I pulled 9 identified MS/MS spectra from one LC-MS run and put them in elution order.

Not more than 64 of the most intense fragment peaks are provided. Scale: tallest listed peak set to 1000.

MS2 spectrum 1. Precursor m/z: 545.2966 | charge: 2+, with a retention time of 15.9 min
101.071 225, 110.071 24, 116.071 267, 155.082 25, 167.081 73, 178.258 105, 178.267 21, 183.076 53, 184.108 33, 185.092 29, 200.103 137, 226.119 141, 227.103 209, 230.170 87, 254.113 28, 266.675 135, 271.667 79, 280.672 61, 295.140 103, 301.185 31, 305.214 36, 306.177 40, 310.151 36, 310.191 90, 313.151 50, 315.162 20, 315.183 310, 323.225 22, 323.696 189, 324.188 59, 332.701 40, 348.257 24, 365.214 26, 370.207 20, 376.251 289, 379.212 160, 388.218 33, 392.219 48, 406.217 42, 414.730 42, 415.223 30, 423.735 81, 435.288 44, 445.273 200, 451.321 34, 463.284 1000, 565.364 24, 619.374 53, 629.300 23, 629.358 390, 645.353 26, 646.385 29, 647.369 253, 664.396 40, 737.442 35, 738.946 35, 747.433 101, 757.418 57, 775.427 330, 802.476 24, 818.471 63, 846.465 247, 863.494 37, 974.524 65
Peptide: [TMTpro]-ASPSQAQP
Certainty: firm
Mods: a TMTpro tag on the N-terminus; Chemical formula: C40[13C]7H77N11[15N]2O16
Fragment matches:
  101.071 imm Q
  116.071 y1
  167.081 int SP-H2O
  185.092 int SP
  200.103 int QA
  226.119 y2-H2O
  227.103 y2-NH3
  295.140 int PSQ-H2O
  305.214 whole tag
  313.151 int PSQ
  348.257 a1
  376.251 b1
  435.288 a2
  445.273 b2-H2O
  463.284 b2
  619.374 a4
  629.358 b4-H2O
  647.369 b4
  747.433 a5
  757.418 b5-H2O
  775.427 b5
  818.471 a6
  846.465 b6
  974.524 b7

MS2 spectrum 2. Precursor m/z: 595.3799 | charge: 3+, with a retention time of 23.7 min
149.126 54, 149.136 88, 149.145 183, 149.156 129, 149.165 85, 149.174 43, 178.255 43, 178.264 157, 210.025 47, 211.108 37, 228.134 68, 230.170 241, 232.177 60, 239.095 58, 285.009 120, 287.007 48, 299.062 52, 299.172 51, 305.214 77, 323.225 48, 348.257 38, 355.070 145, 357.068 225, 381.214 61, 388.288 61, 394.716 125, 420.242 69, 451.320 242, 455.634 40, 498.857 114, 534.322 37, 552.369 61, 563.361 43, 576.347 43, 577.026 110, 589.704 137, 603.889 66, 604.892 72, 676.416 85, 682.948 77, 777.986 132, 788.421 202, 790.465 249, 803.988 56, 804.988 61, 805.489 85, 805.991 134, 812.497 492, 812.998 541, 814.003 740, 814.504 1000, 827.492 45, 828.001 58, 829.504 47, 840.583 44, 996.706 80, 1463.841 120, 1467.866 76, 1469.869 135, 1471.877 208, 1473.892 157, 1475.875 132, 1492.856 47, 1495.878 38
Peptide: [TMTpro]-DRPDIK[TMTpro]K[TMTpro]
Certainty: good
Mods: a TMTpro tag on the N-terminus, a TMTpro tag on K6 and a TMTpro tag on K7; Chemical formula: C61[13C]21H141N15[15N]6O21
Fragment matches:
  305.214 whole tag
  394.716 b4 2+
  420.242 b1
  451.320 y1
  455.634 y6 3+
  498.857 y3 2+
  576.347 b2
  589.704 prec-NH3 3+
  604.892 y5 2+
  682.948 y6 2+
  788.421 b4
  996.706 y3

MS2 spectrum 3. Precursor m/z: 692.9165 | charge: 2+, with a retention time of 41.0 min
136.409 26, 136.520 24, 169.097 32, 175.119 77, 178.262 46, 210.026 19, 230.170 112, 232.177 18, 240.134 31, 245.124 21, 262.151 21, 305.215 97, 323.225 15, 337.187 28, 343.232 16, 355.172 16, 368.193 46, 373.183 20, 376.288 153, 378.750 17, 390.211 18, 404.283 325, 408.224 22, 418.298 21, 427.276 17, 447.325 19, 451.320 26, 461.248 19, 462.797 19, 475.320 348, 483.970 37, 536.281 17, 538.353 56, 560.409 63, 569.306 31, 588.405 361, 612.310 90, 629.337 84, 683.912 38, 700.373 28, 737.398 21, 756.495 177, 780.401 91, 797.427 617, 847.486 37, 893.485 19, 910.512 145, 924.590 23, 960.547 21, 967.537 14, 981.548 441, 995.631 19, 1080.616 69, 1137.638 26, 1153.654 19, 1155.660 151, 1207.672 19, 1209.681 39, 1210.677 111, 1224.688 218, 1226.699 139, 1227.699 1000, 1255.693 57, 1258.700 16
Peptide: [TMTpro]-VALPAPAAQSR
Certainty: firm
Mods: a TMTpro tag on the N-terminus; Chemical formula: C55[13C]7H106N16[15N]2O17
Fragment matches:
  169.097 int PA
  175.119 y1
  240.134 int APA
  245.124 y2-NH3
  262.151 y2
  305.215 whole tag
  337.187 int PAPA
  368.193 int PAAQ
  373.183 y3-NH3
  376.288 a1
  390.211 y3
  404.283 b1
  408.224 int PAPAA
  447.325 a2
  461.248 y4
  475.320 b2
  536.281 int PAPAAQ
  560.409 a3
  588.405 b3
  612.310 y6-NH3
  629.337 y6
  683.912 prec-H2O 2+
  700.373 y7
  756.495 b5
  780.401 y8-NH3
  797.427 y8
  893.485 y9-NH3
  910.512 y9
  924.590 b7
  981.548 y10
  995.631 b8

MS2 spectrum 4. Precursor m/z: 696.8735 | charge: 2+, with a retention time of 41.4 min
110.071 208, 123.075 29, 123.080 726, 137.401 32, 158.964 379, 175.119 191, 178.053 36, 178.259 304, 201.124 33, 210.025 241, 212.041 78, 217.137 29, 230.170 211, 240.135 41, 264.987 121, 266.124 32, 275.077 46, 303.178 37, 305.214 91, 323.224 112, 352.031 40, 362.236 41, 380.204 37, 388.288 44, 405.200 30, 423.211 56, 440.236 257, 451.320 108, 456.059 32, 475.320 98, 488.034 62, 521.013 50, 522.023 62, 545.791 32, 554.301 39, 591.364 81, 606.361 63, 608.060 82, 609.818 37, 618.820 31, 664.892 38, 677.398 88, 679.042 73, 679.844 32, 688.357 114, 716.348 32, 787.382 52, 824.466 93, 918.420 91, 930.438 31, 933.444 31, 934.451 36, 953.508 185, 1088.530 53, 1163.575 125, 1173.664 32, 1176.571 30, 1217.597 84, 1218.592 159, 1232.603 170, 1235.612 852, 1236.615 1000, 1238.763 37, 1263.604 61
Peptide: [TMTpro]-GLMAFEHQR
Certainty: firm
Mods: a TMTpro tag on the N-terminus; Chemical formula: C55[13C]7H98N16[15N]2O16S
Fragment matches:
  110.071 imm H
  175.119 y1
  303.178 y2
  305.214 whole tag
  362.236 b1
  423.211 y3-NH3
  440.236 y3
  475.320 b2
  545.791 b7 2+
  606.361 b3
  609.818 b8 2+
  677.398 b4
  688.357 prec-NH3 2+
  716.348 y5
  787.382 y6
  824.466 b5
  918.420 y7
  953.508 b6

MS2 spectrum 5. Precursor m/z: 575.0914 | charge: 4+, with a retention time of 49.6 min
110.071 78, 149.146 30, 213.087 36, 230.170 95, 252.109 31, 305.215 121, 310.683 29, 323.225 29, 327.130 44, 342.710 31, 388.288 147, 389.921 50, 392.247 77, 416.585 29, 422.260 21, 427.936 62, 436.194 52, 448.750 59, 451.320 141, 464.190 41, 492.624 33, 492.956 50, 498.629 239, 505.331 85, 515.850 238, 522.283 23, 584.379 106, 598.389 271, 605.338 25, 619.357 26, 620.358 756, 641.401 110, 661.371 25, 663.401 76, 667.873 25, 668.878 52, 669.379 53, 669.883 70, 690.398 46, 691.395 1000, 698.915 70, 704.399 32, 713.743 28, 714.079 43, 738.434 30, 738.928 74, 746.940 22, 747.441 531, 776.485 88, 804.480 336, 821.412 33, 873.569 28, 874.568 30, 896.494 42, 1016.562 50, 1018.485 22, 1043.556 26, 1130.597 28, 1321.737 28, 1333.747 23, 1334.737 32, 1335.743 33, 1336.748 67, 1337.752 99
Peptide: [TMTpro]-SLDAIPDNHK[TMTpro]FK[TMTpro]
Certainty: firm
Mods: a TMTpro tag on the N-terminus, a TMTpro tag on K10 and a TMTpro tag on K12; Chemical formula: C86[13C]21H172N20[15N]6O28
Fragment matches:
  110.071 imm H
  213.087 int PD
  252.109 int NH
  305.215 whole tag
  327.130 int PDN
  389.921 y4 3+
  392.247 b1
  427.936 y5 3+
  451.320 y1
  464.190 int PDNH
  498.629 y7 3+
  505.331 b2
  515.850 y3 2+
  584.379 y4 2+
  598.389 y2
  620.358 b3
  641.401 y5 2+
  663.401 a4
  690.398 y6-NH3 2+
  691.395 b4
  698.915 y6 2+
  738.434 y7-H2O 2+
  738.928 y7-NH3 2+
  747.441 y7 2+
  776.485 a5
  804.480 b5
  896.494 int PDNHK[TMTpro]
  1016.562 b7
  1043.556 int PDNHK[TMTpro]F
  1130.597 b8

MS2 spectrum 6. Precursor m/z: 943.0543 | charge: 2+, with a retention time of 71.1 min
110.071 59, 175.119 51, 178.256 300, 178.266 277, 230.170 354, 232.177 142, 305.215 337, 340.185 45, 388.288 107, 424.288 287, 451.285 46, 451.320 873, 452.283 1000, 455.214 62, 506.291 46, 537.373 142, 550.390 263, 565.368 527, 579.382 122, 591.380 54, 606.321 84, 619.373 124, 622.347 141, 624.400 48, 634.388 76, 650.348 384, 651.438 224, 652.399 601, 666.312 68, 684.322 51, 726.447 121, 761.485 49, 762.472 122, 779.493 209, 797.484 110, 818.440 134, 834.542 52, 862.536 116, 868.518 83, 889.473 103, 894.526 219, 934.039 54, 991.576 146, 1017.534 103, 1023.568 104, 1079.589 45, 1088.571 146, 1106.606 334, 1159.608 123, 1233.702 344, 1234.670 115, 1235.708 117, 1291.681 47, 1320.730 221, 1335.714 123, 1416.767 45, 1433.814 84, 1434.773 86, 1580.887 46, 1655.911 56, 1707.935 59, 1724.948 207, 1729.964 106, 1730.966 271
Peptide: [TMTpro]-FISPLEDQTVK[TMTpro]
Certainty: firm
Mods: a TMTpro tag on the N-terminus and a TMTpro tag on K11; Chemical formula: C74[13C]14H143N15[15N]4O25
Fragment matches:
  305.215 whole tag
  340.185 int PLE
  424.288 a1
  451.320 y1
  452.283 b1
  455.214 int PLED
  537.373 a2
  550.390 y2
  565.368 b2
  624.400 a3
  634.388 b3-H2O
  651.438 y3
  652.399 b3
  684.322 int PLEDQT
  761.485 y4-H2O
  762.472 y4-NH3
  779.493 y4
  834.542 a5
  862.536 b5
  894.526 y5
  934.039 prec-H2O 2+
  991.576 b6
  1023.568 y6
  1106.606 b7
  1233.702 y8
  1234.670 b8
  1320.730 y9
  1335.714 b9
  1416.767 b10-H2O
  1433.814 y10
  1434.773 b10

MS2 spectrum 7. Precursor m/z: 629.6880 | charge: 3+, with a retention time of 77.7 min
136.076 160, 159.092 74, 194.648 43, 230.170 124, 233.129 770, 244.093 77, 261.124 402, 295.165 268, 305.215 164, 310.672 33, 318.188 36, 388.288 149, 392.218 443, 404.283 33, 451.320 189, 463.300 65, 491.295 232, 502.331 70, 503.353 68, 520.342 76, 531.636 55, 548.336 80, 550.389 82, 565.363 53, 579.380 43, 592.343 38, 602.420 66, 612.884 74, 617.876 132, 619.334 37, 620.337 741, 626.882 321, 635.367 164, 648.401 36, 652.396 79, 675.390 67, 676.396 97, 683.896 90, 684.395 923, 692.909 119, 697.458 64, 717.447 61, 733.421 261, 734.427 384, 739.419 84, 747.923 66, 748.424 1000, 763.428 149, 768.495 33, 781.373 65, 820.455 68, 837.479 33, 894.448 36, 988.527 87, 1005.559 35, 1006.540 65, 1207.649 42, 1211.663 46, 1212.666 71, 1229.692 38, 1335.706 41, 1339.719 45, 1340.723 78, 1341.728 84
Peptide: [TMTpro]-WELSK[TMTpro]DQPYL
Certainty: firm
Mods: a TMTpro tag on the N-terminus and a TMTpro tag on K5; Chemical formula: C76[13C]14H137N15[15N]4O24
Fragment matches:
  136.076 imm Y
  159.092 imm W
  233.129 int PY-CO
  244.093 int DQ
  261.124 int PY
  295.165 y2
  305.215 whole tag
  392.218 y3
  463.300 a1
  491.295 b1
  502.331 int SK[TMTpro]-H2O
  520.342 int SK[TMTpro]
  548.336 int K[TMTpro]D
  592.343 a2
  617.876 b5-H2O 2+
  620.337 b2
  626.882 b5 2+
  635.367 int SK[TMTpro]D
  675.390 b6-H2O 2+
  676.396 int K[TMTpro]DQ
  684.395 b6 2+
  733.421 b3
  739.419 b7-H2O 2+
  748.424 b7 2+
  763.428 int SK[TMTpro]DQ
  820.455 b4

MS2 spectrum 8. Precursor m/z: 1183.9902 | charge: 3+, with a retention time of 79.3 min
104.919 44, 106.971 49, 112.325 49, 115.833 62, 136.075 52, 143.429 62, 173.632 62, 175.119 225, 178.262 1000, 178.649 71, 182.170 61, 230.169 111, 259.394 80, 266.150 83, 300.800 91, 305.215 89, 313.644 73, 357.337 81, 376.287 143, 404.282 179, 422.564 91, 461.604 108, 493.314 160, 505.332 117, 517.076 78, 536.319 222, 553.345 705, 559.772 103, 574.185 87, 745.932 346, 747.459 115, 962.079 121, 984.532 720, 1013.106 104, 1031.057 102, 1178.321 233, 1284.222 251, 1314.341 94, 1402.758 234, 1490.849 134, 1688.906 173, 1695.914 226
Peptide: [TMTpro]-VTLEYRPVIDK[TMTpro]TLNEADC[Carbamidomethyl]ATVPPAIR
Certainty: good
Mods: a TMTpro tag on the N-terminus, a TMTpro tag on K11 and carbamidomethylation on C18; Chemical formula: C145[13C]14H263N37[15N]4O47S
Fragment matches:
  136.075 imm Y
  175.119 y1
  266.150 int PPA
  305.215 whole tag
  376.287 a1
  404.282 b1
  505.332 b2
  536.319 y5-NH3
  553.345 y5
  745.932 b10 2+
  747.459 b4
  962.079 b11 2+
  984.532 y9
  1178.321 prec-NH3 3+
  1490.849 b10

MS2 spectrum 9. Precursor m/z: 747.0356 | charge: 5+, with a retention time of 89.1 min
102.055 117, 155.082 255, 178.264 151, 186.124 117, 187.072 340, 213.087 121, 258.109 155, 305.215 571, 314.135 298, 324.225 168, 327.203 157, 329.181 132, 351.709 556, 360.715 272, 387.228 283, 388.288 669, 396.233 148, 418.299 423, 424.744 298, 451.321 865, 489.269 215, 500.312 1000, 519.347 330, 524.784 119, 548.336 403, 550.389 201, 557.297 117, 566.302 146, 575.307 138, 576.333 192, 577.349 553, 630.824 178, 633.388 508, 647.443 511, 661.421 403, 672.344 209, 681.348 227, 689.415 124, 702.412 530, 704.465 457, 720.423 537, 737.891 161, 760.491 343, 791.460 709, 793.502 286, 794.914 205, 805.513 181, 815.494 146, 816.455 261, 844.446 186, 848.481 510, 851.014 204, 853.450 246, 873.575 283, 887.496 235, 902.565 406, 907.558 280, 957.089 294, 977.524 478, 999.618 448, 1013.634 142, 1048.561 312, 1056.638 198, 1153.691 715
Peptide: [TMTpro]-LTNSAGEATETLNVIVLDK[TMTpro]PGPPTGPVK[TMTpro]
Certainty: firm
Mods: a TMTpro tag on the N-terminus, a TMTpro tag on K19 and a TMTpro tag on K28; Chemical formula: C148[13C]21H283N35[15N]6O51
Fragment matches:
  102.055 imm E
  155.082 int PG
  187.072 int GE
  258.109 int AGE
  305.215 whole tag
  324.225 y3 2+
  327.203 int LNV
  329.181 int TLN
  418.299 b1
  451.321 y1
  500.312 y7 2+
  519.347 b2
  548.336 int DK[TMTpro]
  550.389 y2
  577.349 y9 2+
  633.388 b3
  647.443 y3
  661.421 int LDK[TMTpro]
  702.412 b4-H2O
  704.465 y4
  720.423 b4
  760.491 int VLDK[TMTpro]
  791.460 b5
  793.502 y10 2+
  805.513 y5
  848.481 b6
  851.014 y11 2+
  902.565 y6
  907.558 y12 2+
  957.089 y13 2+
  977.524 b7
  999.618 y7
  1013.634 y14 2+
  1048.561 b8
  1056.638 y8
  1153.691 y9

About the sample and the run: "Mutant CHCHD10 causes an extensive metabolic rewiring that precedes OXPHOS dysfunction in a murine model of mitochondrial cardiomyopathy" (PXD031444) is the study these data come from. Sample source (organism): Mus musculus. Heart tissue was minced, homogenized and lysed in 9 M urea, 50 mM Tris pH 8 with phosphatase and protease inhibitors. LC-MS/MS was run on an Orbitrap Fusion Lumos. The protease used was trypsin. For these measurements the instrument was Orbitrap Fusion Lumos and fragmentation was done by HCD.